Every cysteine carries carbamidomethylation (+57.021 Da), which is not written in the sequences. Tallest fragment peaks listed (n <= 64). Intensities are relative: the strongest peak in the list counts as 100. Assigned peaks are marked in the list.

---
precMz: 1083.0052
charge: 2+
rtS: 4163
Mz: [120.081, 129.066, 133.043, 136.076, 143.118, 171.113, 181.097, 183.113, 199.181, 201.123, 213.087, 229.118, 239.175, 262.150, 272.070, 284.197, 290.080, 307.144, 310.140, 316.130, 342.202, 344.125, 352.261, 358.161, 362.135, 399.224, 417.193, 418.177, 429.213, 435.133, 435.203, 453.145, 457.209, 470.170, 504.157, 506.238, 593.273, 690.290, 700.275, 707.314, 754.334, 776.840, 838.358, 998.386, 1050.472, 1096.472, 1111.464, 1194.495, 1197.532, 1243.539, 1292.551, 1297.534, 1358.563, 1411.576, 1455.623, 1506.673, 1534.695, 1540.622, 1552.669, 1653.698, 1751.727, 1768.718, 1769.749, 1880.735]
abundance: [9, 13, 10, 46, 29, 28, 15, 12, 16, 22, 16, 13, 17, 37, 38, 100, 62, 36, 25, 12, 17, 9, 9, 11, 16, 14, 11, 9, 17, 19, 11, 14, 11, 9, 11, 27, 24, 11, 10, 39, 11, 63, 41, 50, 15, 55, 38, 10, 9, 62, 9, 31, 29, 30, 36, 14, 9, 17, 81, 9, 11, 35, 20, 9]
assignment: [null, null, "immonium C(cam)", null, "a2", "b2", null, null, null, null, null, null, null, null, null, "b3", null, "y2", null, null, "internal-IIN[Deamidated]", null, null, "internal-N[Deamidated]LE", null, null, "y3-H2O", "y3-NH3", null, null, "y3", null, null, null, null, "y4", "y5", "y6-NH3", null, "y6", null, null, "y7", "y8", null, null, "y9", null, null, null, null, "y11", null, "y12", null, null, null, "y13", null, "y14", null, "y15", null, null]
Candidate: GIIIN[Deamidated]LENGELCMNSAQCK
Posterior probability: 99%
Close rivals: -
Mods: deamidation on N5
Molecular formula: C88H149N25O32S3
Error: -0.2 ppm
Bonds covered: 15 of 18
Protein match: Colipase (CLPS, P04118)
Species: Homo sapiens
Observed mass: 2163.996 Da

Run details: The sample is from Homo sapiens. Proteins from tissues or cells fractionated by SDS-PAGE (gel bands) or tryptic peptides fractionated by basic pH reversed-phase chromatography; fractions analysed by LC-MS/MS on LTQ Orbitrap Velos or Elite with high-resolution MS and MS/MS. Protease used: trypsin. Frag. method: HCD.